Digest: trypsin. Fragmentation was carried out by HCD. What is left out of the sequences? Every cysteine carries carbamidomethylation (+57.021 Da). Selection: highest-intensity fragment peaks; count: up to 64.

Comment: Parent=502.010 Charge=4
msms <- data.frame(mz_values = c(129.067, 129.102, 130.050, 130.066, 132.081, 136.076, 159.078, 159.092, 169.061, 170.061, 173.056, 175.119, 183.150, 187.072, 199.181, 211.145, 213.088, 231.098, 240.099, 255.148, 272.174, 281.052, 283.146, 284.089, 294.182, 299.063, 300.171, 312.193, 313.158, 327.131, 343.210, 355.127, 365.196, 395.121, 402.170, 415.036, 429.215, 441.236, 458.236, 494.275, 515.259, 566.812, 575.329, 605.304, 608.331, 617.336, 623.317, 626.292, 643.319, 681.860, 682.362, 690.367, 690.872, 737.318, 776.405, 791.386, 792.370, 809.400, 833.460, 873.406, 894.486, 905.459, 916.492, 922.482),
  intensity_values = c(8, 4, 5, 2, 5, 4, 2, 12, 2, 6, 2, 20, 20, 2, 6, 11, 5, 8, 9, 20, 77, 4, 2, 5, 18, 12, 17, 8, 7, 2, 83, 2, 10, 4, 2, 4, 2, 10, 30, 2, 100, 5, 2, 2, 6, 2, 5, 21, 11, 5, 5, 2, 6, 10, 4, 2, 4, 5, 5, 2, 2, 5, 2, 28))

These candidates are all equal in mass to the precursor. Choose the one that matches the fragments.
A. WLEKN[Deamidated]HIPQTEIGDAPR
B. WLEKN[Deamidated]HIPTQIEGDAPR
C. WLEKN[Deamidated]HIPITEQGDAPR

It's C: WLEKN[Deamidated]HIPITEQGDAPR.

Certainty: 99%
Matched peaks:
y5 515.259
y3 343.210
y2 272.174
y4 458.236
b7 922.482
y6-NH3 626.292
y2-NH3 255.148
y1 175.119
internal-IP-CO 183.150
internal-PIT-H2O 294.182
b2 300.171
imm(W) 159.092
internal-IP 211.145
y6 643.319
internal-PITE 441.236
internal-TE 231.098
internal-PIT 312.193
y6-H2O++ 313.158
b10-H2O++ 608.331
b6 809.400
b9++ 566.812
internal-TE-H2O 213.088
b7-NH3 905.459
b11++ isotope 682.362
b11++ 681.860
b6-NH3 792.370
y8 873.406
internal-GD 173.056
internal-KN[Deamidated]HI 494.275
internal-DA 187.072
b10++ 617.336
internal-DA-CO 159.078
a7 894.486
b3 429.215
b6-H2O 791.386